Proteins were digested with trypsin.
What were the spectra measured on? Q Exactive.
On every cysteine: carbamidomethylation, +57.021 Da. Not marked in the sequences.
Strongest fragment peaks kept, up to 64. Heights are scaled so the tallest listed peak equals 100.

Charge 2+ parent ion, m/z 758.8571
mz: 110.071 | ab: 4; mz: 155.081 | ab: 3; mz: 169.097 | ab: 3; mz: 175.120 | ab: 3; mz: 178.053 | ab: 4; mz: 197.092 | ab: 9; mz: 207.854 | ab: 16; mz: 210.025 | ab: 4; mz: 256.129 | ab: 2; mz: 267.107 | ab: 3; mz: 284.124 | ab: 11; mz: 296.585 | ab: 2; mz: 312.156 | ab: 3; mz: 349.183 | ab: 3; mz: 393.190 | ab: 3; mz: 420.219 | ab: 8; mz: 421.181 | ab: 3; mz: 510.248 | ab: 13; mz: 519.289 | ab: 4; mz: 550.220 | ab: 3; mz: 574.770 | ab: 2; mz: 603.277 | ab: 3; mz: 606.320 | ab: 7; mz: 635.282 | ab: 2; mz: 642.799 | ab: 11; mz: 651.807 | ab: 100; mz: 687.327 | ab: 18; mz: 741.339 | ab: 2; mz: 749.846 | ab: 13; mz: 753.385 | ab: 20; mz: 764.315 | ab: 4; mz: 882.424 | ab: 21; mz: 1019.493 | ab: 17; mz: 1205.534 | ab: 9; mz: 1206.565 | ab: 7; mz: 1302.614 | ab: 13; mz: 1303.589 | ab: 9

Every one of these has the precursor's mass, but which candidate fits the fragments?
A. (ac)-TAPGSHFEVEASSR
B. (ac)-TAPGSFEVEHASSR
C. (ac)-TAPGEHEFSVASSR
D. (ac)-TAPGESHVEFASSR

(ac)-TAPGEHEFSVASSR, option C. The b and y ion matches total 10 for A, 10 for B, 18 for C and 12 for D.

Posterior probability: 0.99
Peak identities: 110.071 is immonium H | 155.081 is internal PG | 169.097 is internal AP | 175.120 is y1 | 197.092 is b2-H2O | 267.107 is internal EH | 284.124 is internal PGE | 312.156 is b3 | 349.183 is y3 | 420.219 is y4 | 421.181 is internal PGEH | 510.248 is y9²⁺ | 519.289 is y5 | 574.770 is y10²⁺ | 603.277 is y11²⁺ | 606.320 is y6 | 635.282 is b6 | 642.799 is y12-H2O²⁺ | 651.807 is y12²⁺ | 687.327 is y13²⁺ | 749.846 is parent-H2O²⁺ | 753.385 is y7 | 764.315 is b7 | 882.424 is y8 | 1019.493 is y9 | 1205.534 is y11 | 1302.614 is y12